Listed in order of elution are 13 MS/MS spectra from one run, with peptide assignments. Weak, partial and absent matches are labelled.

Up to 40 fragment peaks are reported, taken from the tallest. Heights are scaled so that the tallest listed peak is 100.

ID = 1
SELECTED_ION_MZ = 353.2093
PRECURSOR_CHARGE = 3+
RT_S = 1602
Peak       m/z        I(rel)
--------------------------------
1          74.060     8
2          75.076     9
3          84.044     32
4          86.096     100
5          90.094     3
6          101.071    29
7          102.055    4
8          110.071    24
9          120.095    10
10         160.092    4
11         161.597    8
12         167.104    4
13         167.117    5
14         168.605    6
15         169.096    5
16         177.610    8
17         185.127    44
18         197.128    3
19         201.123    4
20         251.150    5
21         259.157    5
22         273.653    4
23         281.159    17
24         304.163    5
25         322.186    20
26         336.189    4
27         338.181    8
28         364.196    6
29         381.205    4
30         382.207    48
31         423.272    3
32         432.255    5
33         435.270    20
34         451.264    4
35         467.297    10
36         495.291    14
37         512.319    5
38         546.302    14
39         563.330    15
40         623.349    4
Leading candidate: R(+10)NTLQLHR(+10) [very strong, 99%]
Elemental formula: C31[13C]12H76N10[15N]8O12 | Theoretical neutral mass: 1056.6055 Da | Protein match: Large ribosomal subunit protein eL15 (RPL15, P61313)
Fragment assignments:
immonium T 74.060
immonium Q-NH3 84.044
immonium L/I 86.096
immonium Q 101.071
immonium H 110.071
y2++ 161.597
y1-H2O+ 167.117
y1+ 185.127
int LH 251.150
y4-NH3++ 273.653
b2+ 281.159
y2+ 322.186
b3-H2O+ 364.196
b3+ 382.207
y3+ 435.270
a4+ 467.297
b4+ 495.291
y4-NH3+ 546.302
y4+ 563.330
b5+ 623.349

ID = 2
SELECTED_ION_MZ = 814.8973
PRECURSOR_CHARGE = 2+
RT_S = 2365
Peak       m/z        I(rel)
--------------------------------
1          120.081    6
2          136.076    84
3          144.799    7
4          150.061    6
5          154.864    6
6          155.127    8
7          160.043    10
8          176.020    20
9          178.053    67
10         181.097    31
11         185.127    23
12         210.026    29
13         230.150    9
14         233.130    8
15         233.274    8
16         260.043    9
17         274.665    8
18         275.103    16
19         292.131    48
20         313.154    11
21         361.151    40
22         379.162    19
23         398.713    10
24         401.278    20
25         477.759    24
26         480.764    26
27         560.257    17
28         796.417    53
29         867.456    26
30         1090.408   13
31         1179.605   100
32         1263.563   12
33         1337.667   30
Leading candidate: YQSAPSQAPGNTIER(+10) [strong, 90%]
Elemental formula: C62[13C]6H107N17[15N]4O25 | Theoretical neutral mass: 1627.7830 Da | Protein match: Spermatogenesis-associated serine-rich protein 2 (SPATS2, Q86XZ4)
Fragment assignments:
immonium Y 136.076
y1+ 185.127
b2-NH3+ 275.103
b2+ 292.131
b3-H2O+ 361.151
b3+ 379.162
y7++ 398.713
y7+ 796.417
y8+ 867.456
y11+ 1179.605
y13+ 1337.667

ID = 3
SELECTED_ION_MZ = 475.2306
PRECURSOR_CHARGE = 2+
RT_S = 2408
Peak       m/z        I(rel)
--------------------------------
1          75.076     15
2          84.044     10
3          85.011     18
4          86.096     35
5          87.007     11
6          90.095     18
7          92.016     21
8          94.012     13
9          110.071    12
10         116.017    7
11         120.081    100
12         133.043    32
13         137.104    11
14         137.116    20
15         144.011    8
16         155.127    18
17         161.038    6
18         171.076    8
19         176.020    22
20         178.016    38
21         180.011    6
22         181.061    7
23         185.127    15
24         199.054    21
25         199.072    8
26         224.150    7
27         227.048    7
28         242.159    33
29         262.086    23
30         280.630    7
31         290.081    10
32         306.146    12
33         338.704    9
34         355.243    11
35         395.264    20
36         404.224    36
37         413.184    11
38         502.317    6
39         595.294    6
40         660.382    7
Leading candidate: C(cam)ESAFLSK(+8) [very strong, 99%]
Elemental formula: C34[13C]6H64N8[15N]2O14S | Theoretical neutral mass: 948.4466 Da | Protein match: Large ribosomal subunit protein eL24 (RPL24, P83731)
Fragment assignments:
immonium E-H2O 84.044
immonium L/I 86.096
immonium F 120.081
a1+ 133.043
y1-H2O+ 137.116
y1+ 155.127
y2-H2O+ 224.150
y2+ 242.159
a2+ 262.086
b2+ 290.081
int SAF 306.146
y3+ 355.243
y4+ 502.317
y6+ 660.382

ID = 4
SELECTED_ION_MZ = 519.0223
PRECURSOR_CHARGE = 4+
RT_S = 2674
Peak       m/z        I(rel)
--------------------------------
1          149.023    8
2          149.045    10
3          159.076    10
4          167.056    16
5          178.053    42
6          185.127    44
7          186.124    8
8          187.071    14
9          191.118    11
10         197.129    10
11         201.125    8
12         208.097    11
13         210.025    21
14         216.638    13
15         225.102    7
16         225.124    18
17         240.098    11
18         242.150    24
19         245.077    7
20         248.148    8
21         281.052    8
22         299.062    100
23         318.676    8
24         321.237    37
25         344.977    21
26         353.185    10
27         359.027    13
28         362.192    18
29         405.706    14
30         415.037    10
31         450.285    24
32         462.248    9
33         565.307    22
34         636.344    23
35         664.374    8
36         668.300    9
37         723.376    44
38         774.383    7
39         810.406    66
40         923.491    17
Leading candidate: LQQLK(+8)DETGELSSADEK(+8)R(+10) [very strong, 99%]
Elemental formula: C66[13C]18H143N17[15N]8O34 | Theoretical neutral mass: 2072.0596 Da | Protein match: Regulator of nonsense transcripts 1 (UPF1, Q92900)
Fragment assignments:
int TG 159.076
y1+ 185.127
int GE 187.071
int LS 201.125
y3-H2O++ 216.638
b2-NH3+ 225.124
b2+ 242.150
int DE 245.077
y5++ 318.676
y2+ 321.237
b3-NH3+ 353.185
y6++ 362.192
y7++ 405.706
y8++ 462.248
y4+ 565.307
y5+ 636.344
y6+ 723.376
y7+ 810.406
y8+ 923.491

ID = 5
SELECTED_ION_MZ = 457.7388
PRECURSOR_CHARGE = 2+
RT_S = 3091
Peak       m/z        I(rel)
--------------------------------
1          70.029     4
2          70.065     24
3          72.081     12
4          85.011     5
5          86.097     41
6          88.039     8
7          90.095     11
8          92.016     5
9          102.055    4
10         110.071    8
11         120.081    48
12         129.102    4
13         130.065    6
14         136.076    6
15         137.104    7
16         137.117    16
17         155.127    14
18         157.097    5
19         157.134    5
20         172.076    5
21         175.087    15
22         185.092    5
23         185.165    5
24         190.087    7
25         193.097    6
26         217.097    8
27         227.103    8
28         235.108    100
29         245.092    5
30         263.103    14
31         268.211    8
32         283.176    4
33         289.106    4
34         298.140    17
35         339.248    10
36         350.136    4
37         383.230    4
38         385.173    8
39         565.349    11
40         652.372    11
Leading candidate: DFSPEALK(+8) [very strong, 98%]
Elemental formula: C35[13C]6H63N7[15N]2O14 | Theoretical neutral mass: 913.4636 Da | Protein match: Eukaryotic translation initiation factor 3 subunit H (EIF3H, O15372)
Fragment assignments:
immonium P 70.065
immonium L/I 86.097
a1+ 88.039
immonium E 102.055
immonium F 120.081
y1-H2O+ 137.117
y1+ 155.127
int SP-CO 157.097
int SP 185.092
int PE 227.103
a2+ 235.108
b2-H2O+ 245.092
b2+ 263.103
y2+ 268.211
y5++ 283.176
int PEA 298.140
y3+ 339.248
b3+ 350.136
int SPEA 385.173
y5+ 565.349
y6+ 652.372

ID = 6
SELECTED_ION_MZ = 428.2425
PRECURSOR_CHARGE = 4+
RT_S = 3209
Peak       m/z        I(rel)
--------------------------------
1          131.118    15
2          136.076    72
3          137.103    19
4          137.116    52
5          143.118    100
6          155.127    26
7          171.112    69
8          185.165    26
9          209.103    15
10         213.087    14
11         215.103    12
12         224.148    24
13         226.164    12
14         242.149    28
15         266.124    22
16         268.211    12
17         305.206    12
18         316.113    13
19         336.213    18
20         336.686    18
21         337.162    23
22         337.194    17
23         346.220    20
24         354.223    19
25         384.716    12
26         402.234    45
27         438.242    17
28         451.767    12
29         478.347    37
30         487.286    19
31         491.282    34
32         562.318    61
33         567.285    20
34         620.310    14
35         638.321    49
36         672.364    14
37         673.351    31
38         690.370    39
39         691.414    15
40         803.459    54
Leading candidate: SK(+8)VDEAVAVLQAHQAK(+8) [very strong, 99%]
Elemental formula: C61[13C]12H124N18[15N]4O24 | Theoretical neutral mass: 1708.9443 Da
Fragment assignments:
y1-H2O+ 137.116
int AV-CO 143.118
y1+ 155.127
int AV 171.112
int AH 209.103
int VD 215.103
b2+ 224.148
y2+ 226.164
int LQ 242.149
int HQ 266.124
b3-H2O+ 305.206
int DEA 316.113
y3-H2O+ 336.213
int QAH 337.162
y3-NH3+ 337.194
y3+ 354.223
y7++ 402.234
b4+ 438.242
y8++ 451.767
y9++ 487.286
y4+ 491.282
y5+ 562.318
b5+ 567.285
b6-H2O+ 620.310
b6+ 638.321
y6-NH3+ 673.351
y6+ 690.370
y7+ 803.459

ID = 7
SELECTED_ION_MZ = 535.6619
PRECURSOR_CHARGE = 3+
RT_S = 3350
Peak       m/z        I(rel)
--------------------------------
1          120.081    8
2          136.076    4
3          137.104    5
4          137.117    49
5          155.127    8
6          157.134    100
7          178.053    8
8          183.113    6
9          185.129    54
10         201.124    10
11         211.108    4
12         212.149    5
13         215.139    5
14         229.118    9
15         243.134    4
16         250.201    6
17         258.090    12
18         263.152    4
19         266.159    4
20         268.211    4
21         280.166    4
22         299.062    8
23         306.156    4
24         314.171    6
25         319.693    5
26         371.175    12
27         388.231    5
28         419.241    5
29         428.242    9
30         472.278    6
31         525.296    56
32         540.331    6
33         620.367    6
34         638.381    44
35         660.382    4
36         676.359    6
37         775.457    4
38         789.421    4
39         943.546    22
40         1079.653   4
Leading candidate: ALEVIK(+8)PAHILQEK(+8) [moderate, 80%]; else another sequence or form [very weak, 20%]
Fragment assignments:
y1-H2O+ 137.117
y1+ 155.127
a2+ 157.134
b2+ 185.129
int EV-CO 201.124
int EV-H2O 211.108
int LE-CO 215.139
int EV 229.118
int LE 243.134
int IK(+8) 250.201
y2-H2O+ 266.159
int PAH 306.156
b3+ 314.171
y6++ 388.231
int PAHI 419.241
y8++ 472.278
y9++ 540.331
int PAHILQ 660.382
y6+ 775.457
y8+ 943.546
y9+ 1079.653

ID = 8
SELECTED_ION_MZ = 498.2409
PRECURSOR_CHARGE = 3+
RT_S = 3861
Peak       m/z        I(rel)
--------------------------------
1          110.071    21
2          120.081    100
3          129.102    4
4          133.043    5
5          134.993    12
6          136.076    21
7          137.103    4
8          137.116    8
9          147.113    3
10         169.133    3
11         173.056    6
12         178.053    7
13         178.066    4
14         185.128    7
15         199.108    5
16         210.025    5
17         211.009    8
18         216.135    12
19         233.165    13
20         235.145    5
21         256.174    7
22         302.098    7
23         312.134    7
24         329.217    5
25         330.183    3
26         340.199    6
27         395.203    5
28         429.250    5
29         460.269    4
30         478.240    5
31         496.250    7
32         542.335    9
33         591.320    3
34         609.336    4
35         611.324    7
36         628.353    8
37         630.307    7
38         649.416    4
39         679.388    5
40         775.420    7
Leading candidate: none found

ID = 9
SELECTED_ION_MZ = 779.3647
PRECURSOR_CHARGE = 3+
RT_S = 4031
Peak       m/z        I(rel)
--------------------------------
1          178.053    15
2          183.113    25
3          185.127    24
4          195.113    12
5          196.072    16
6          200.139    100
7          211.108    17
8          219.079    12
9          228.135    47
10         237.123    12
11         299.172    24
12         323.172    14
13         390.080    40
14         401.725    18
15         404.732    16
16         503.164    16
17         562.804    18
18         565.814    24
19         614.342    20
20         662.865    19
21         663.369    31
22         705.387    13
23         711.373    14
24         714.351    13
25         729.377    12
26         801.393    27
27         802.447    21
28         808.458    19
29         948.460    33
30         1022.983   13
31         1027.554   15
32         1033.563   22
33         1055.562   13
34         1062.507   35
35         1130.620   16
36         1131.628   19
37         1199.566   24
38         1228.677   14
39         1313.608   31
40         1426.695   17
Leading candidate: NLAM(ox)EATYINHNFSQQC(cam)LR(+10) [very strong, 99%]
Elemental formula: C92[13C]6H152N26[15N]4O32S2 | Theoretical neutral mass: 2335.0713 Da | Protein match: Eukaryotic translation initiation factor 3 subunit D (EIF3D, O15371)
Fragment assignments:
y1+ 185.127
a2+ 200.139
b2-NH3+ 211.108
int AM(ox) 219.079
b2+ 228.135
b3+ 299.172
y6+ 801.393
y7+ 948.460
y8+ 1062.507
y9+ 1199.566
y10+ 1313.608
y11+ 1426.695

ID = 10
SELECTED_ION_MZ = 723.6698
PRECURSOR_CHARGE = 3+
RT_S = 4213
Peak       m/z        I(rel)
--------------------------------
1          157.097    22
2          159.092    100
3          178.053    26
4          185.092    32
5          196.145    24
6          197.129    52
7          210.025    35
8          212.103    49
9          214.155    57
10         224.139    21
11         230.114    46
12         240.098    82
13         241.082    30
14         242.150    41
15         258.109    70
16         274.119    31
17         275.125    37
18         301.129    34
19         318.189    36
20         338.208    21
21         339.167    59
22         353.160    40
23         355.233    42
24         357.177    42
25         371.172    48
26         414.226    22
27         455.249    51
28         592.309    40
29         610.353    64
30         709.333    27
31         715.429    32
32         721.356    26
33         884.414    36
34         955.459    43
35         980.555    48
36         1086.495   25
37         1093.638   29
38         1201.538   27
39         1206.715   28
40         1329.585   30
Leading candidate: QEVPSWLENMAYEHHYK(+8) [very strong, 99%]
Elemental formula: C92[13C]6H137N23[15N]2O29S | Theoretical neutral mass: 2167.9877 Da
Fragment assignments:
int PS-CO 157.097
immonium W 159.092
int PS 185.092
int VP 197.129
a2+ 230.114
b2-H2O+ 240.098
b2-NH3+ 241.082
b2+ 258.109
int SW 274.119
int HH 275.125
int HY 301.129
y2+ 318.189
b3-H2O+ 339.167
int PSW-H2O 353.160
b3+ 357.177
int PSW 371.172
y3+ 455.249
y4+ 592.309
b6-H2O+ 709.333
y5+ 721.356
y6+ 884.414
y7+ 955.459
y8+ 1086.495
y10+ 1329.585

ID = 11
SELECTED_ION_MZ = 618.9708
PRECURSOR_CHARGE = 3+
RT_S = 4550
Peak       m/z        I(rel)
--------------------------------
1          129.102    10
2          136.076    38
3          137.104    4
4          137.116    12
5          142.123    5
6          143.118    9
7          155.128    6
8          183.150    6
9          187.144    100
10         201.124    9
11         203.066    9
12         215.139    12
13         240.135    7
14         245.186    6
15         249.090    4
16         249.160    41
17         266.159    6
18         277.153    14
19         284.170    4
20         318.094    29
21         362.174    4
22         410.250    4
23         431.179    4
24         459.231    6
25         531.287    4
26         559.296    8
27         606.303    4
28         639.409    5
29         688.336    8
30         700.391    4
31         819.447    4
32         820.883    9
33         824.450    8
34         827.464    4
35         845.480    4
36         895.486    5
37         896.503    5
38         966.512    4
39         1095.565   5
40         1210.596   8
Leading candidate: TLSDDLDEAAK(+8)EFQEK(+8) [very strong, 99%]
Elemental formula: C66[13C]12H123N15[15N]4O32 | Theoretical neutral mass: 1853.8866 Da | Protein match: RNA cytidine acetyltransferase (NAT10, Q9H0A0)
Fragment assignments:
y1-H2O+ 137.116
y1+ 155.128
a2+ 187.144
int LS 201.124
int SD 203.066
b2+ 215.139
y2-H2O+ 266.159
y2+ 284.170
int SDD 318.094
int LSDD 431.179
y4+ 559.296
y5+ 688.336
y14++ 820.883
y6+ 824.450
y7+ 895.486
y8+ 966.512
y9+ 1095.565
y10+ 1210.596

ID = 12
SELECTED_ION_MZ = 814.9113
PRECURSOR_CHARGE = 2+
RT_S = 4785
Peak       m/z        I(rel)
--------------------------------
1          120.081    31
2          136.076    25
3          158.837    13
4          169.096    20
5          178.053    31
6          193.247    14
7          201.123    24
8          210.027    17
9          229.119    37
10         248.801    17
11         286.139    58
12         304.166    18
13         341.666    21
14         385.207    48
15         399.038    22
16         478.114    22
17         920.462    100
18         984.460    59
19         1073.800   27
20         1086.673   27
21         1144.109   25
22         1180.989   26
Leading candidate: DLGVFIPAPM(ox)AQGMR(+10) [weak, 45%]; else DLGVFIPAPMAQGM(ox)R(+10) [very weak, 35%]; else another sequence or form [very weak, 20%]
Fragment assignments (first sequence):
immonium F 120.081
a2+ 201.123
b2+ 229.119
b3+ 286.139
int GVF 304.166
b4+ 385.207
y9-CH4SO+ 920.462
y9+ 984.460

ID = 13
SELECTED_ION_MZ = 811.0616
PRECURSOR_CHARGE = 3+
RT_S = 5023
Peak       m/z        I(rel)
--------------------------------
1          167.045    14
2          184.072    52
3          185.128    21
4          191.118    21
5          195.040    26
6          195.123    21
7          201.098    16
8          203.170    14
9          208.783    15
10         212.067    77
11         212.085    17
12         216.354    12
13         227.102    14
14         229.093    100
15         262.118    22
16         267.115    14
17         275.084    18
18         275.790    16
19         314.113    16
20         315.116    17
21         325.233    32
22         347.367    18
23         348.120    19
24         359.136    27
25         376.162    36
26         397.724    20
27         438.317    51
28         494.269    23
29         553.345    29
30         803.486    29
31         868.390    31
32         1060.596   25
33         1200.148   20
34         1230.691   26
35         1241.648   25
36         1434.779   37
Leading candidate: NNFSDTGNFGFGIQEHIDLGIK(+8) [strong, 90%]
Elemental formula: C102[13C]6H159N27[15N]2O35 | Theoretical neutral mass: 2430.1695 Da | Protein match: Large ribosomal subunit protein uL5 (RPL11, P62913)
Fragment assignments:
a2+ 201.098
b2-NH3+ 212.067
b2+ 229.093
int NF 262.118
y3+ 325.233
b3-NH3+ 359.136
b3+ 376.162
y4+ 438.317
y5+ 553.345
y7+ 803.486
y9+ 1060.596
y11+ 1230.691
y13+ 1434.779

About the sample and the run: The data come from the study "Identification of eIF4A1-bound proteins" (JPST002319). This one is from Homo sapiens. Sample details: strain: HEK293; material: cells; extract: streptavidin pulldown; silac mix: light naive cells vs heavy SBP-tagged eIF4A1-expressing cells. Enzymatic digestion was performed using trypsin. Instrument: Q Exactive.